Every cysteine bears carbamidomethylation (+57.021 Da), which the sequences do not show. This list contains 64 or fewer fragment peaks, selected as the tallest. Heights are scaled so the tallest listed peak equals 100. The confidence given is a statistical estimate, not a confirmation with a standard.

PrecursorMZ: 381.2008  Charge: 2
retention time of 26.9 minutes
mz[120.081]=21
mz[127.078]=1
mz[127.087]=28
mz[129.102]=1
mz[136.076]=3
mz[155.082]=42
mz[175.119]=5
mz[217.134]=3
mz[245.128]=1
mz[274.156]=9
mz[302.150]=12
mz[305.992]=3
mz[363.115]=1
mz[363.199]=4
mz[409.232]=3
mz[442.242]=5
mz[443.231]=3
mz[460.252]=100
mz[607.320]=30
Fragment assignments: 460.252 y4+, 155.082 b2+, 607.320 y5+, 127.087 a2+, 120.081 F immonium, 302.150 b3+, 274.156 a3+, 442.242 y4-H2O+, 175.119 y1+, 363.199 y3+, 443.231 int. PFPT, 245.128 y2-NH3+
Leading candidate: GPFPTSR
How sure: probable
Modified residues: none
Molecular formula: C34H52N10O10
Calculated monoisotopic mass: 760.3868 Da
Mass error: +0.3 ppm
Matched intensity: 94%
Observed mass: 760.387 Da
Order taken from the database: G1-P2, T5-S6

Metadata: Sample organism: Homo sapiens. The data were collected using HCD fragmentation.